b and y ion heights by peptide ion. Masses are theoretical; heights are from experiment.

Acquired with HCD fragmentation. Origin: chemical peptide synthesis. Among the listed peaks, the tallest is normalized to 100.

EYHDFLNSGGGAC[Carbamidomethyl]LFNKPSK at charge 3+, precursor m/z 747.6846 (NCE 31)
- 147.1128	42 y1
- 234.1448	17 y2
- 331.1976	100 y3
- 360.7056	22 y6^2+
- 417.2476	15 y7^2+
- 430.1721	40 b3
- 459.2926	31 y4
- 497.2629	39 y8^2+
- 532.7815	19 y9^2+
- 545.1990	22 b4
- 573.3355	40 y5
- 589.2491	20 b11^2+
- 589.8030	28 y11^2+
- 618.3137	28 y12^2+
- 661.8297	31 y13^2+
- 692.2675	26 b5
- 718.8512	27 y14^2+
- 720.4039	87 y6
- 775.3932	28 y15^2+
- 805.3515	41 b6
- 833.4880	54 y7
- 848.9274	22 y16^2+
- 906.4409	32 y17^2+
- 919.3945	18 b7
- 974.9703	15 y18^2+
- 993.5186	56 y8
- 1064.5558	16 y9
- 1178.5986	18 y11
- 1235.6201	19 y12

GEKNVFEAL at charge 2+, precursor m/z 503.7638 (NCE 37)
- 132.1019	100 y1
- 187.0713	7 b2
- 203.1390	38 y2
- 315.1663	6 b3
- 429.2092	13 b4
- 528.2776	26 b5
- 675.3461	9 b6
- 804.3887	6 b7

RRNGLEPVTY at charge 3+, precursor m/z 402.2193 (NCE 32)
- 182.0812	60 y1
- 214.1299	1 b3^2+
- 242.6406	3 b4^2+
- 283.1288	20 y2
- 299.1826	12 b5^2+
- 363.7039	80 b6^2+
- 412.2303	100 b7^2+
- 461.7645	38 b8^2+
- 484.2739	2 b4
- 512.2883	6 b9^2+
- 597.3580	2 b5
- 726.4006	5 b6
- 823.4533	3 b7

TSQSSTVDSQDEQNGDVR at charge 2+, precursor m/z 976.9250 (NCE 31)
- 175.1190	22 y1
- 274.1874	100 y2
- 317.1456	14 b3
- 404.1776	28 b4
- 446.2358	37 y4
- 574.2523	13 y10^2+
- 688.3373	15 y6
- 817.3799	20 y7
- 932.4068	27 y8
- 1147.4974	39 y10
- 1262.5244	75 y11
- 1361.5928	17 y12
- 1462.6405	19 y13
- 1549.6725	17 y14

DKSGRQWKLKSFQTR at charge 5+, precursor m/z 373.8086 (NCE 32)
- 175.1190	67 y1
- 244.1292	14 b2
- 276.1666	100 y2
- 383.7140	8 y6^2+
- 398.5645	4 y9^3+
- 404.2252	39 y3
- 440.2560	8 y7^2+
- 441.2507	9 y10^3+
- 493.7620	6 b8^2+
- 541.3022	12 y13^3+
- 550.3040	4 b9^2+
- 551.2936	10 y4
- 614.3515	4 b10^2+
- 638.3256	47 y5
- 766.4206	9 y6
- 858.4217	4 b7

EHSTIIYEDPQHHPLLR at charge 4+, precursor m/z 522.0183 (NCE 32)
- 175.1190	14 y1
- 249.6736	11 y4^2+
- 267.1088	19 b2
- 288.2030	6 y2
- 318.2030	2 y5^2+
- 333.1945	12 y8^3+
- 354.1408	7 b3
- 386.7325	13 y6^2+
- 401.2871	4 y3
- 450.7617	3 y7^2+
- 455.1885	15 b4
- 468.9055	9 y11^3+
- 498.3398	59 y4
- 499.2881	100 y8^2+
- 556.8016	38 y9^2+
- 568.2725	51 b5
- 621.3229	36 y10^2+
- 635.3987	28 y5
- 681.3566	33 b6
- 702.8546	77 y11^2+
- 759.3966	12 y12^2+
- 772.4576	20 y6
- 844.4199	4 b7
- 900.5162	3 y7
- 997.5690	6 y8

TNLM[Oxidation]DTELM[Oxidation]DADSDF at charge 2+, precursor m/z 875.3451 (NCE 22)
- 166.0863	67 y1
- 216.0979	37 b2
- 281.1132	100 y2
- 329.1819	32 b3
- 368.1452	49 y3
- 476.2173	64 b4
- 483.1722	52 y4
- 554.2093	24 y5
- 591.2443	43 b5
- 669.2362	39 y6
- 692.2920	71 b6
- 816.2716	74 y7
- 821.3345	77 b7
- 929.3557	73 y8
- 934.4186	89 b8
- 1058.3983	20 y9
- 1081.4540	76 b9
- 1196.4810	49 b10
- 1267.5181	77 b11
- 1382.5450	75 b12
- 1469.5770	32 b13
- 1584.6040	35 b14

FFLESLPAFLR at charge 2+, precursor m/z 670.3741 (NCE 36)
- 175.1190	21 y1
- 288.2030	4 y2
- 295.1441	65 b2
- 302.1843	4 y5^2+
- 408.2282	6 b3
- 435.2714	3 y3
- 506.3085	4 y4
- 537.2708	1 b4
- 603.3613	100 y5
- 716.4454	20 y6
- 803.4774	80 y7
- 932.5200	72 y8
- 1045.6040	78 y9
- 1192.6725	5 y10

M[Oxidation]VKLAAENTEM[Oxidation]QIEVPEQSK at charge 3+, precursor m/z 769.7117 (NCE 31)
- 147.1128	3 y1
- 234.1448	6 y2
- 247.1111	5 b2
- 344.1872	3 y6^2+
- 362.2034	8 y3
- 375.2061	3 b3
- 437.2286	3 b8^2+
- 465.2505	2 y8^2+
- 487.7524	6 b9^2+
- 488.2901	4 b4
- 491.2460	3 y4
- 529.2798	2 y9^2+
- 552.2737	7 b10^2+
- 559.3272	7 b5
- 588.2988	100 y5
- 602.7975	6 y10^2+
- 625.7914	10 b11^2+
- 630.3643	7 b6
- 687.3672	20 y6
- 689.8207	11 b12^2+
- 746.3627	5 b13^2+
- 759.4069	10 b7
- 816.4098	41 y7
- 873.4499	10 b8
- 910.4225	3 y16^2+
- 929.4938	20 y8
- 974.4976	6 b9
- 1057.5524	7 y9
- 1103.5402	10 b10
- 1204.5878	5 y10
- 1250.5756	5 b11
- 1333.6304	2 y11
- 1378.6342	2 b12

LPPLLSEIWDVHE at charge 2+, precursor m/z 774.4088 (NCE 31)
- 211.1441	56 b2
- 285.1194	74 y2
- 308.1969	23 b3
- 384.1878	32 y3
- 421.2809	27 b4
- 499.2147	10 y4
- 534.3650	12 b5
- 669.3405	16 y11^2+
- 685.2940	21 y5
- 717.8668	100 y12^2+
- 750.4396	9 b7
- 798.3781	11 y6
- 927.4207	8 y7
- 1014.4527	24 y8
- 1127.5367	15 y9
- 1240.6208	8 y10
- 1337.6736	69 y11

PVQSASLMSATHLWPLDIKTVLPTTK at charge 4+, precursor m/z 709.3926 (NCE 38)
- 147.1128	16 y1
- 197.1284	51 b2
- 248.1605	25 y2
- 325.1870	33 b3
- 349.2082	7 y3
- 412.2191	8 b4
- 444.2816	10 y8^2+
- 446.2609	100 y4
- 483.2562	5 b5
- 500.8237	4 y9^2+
- 558.3372	2 y10^2+
- 559.3450	24 y5
- 570.2882	6 b6
- 605.7979	8 b12^2+
- 645.3752	1 y17^3+
- 658.4134	12 y6
- 662.3399	5 b13^2+
- 663.4056	11 y12^2+
- 674.3859	2 y18^3+
- 683.3723	6 b7
- 726.3856	2 b20^3+
- 755.3796	2 b14^2+
- 756.4453	6 y13^2+
- 759.4611	38 y7
- 814.4128	2 b8
- 860.4480	33 b16^2+
- 887.5560	12 y8
- 967.5591	2 y17^2+
- 1000.6401	4 y9
- 1011.0751	4 y18^2+
- 1076.5953	3 y19^2+
- 1115.6670	4 y10
- 1255.6880	2 y23^2+
- 1325.8038	16 y12
- 1509.7518	2 b14
- 1511.8832	7 y13